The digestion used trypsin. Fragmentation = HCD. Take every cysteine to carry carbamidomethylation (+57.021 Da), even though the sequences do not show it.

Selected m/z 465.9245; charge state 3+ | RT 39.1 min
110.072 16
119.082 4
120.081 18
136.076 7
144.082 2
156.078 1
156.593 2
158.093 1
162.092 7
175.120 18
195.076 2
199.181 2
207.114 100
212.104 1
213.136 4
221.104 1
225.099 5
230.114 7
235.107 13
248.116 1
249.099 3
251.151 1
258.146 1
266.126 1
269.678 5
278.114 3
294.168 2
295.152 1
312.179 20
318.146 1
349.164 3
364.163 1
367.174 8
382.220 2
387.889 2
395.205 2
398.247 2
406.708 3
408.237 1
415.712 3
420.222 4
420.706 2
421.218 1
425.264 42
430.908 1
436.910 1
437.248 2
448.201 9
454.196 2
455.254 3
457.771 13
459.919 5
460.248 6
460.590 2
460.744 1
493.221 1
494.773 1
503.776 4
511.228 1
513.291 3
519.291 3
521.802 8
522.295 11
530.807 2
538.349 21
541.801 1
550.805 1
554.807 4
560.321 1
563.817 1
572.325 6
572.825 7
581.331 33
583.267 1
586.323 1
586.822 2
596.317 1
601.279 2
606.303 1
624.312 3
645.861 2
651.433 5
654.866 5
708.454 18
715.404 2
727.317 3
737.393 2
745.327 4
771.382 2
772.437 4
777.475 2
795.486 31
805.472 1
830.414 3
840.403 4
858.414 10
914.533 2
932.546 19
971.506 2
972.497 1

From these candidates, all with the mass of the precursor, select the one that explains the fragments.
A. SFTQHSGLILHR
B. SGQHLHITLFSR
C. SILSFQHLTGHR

It is A, SFTQHSGLILHR. A count of matched b and y ions gives 20 for A, 5 for B and 4 for C.

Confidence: 99%
Assigned peaks: imm H = 110.072, imm F = 120.081, y_2++ = 156.593, y_1-NH3 = 158.093, y_1 = 175.120, a_2 = 207.114, internal-TQ-H2O = 212.104, y_3++ = 213.136, internal-HS = 225.099, internal-TQ = 230.114, b_2 = 235.107, internal-LH = 251.151, internal-SGL = 258.146, internal-QH = 266.126, y_4++ = 269.678, y_2-H2O = 294.168, y_2-NH3 = 295.152, y_2 = 312.179, b_3-H2O = 318.146, internal-TQH-H2O = 349.164, b_7-H2O++ = 364.163, internal-TQH = 367.174, y_10+++ = 387.889, internal-HSGL = 395.205, y_7++ = 398.247, y_3-NH3 = 408.237, b_8-H2O++ = 420.706, y_3 = 425.264, y_11+++ = 436.910, y_11+++ 13C = 437.248, y_8-H2O++ = 457.771, p-H2O+++ = 459.919, p-NH3+++ = 460.248, y_9-H2O++ = 521.802, y_9-NH3++ = 522.295, y_9++ = 530.807, y_4 = 538.349, y_10-H2O++ = 572.325, y_10-H2O++ 13C = 572.825, y_10++ = 581.331, b_5-H2O = 583.267, b_5 = 601.279, y_11-H2O++ = 645.861, y_5 = 651.433, y_11++ = 654.866, y_6 = 708.454, b_7-H2O = 727.317, b_7 = 745.327, y_7-H2O = 777.475, y_7 = 795.486, a_8 = 830.414, b_8-H2O = 840.403, b_8 = 858.414, y_8-H2O = 914.533, y_8 = 932.546, b_9 = 971.506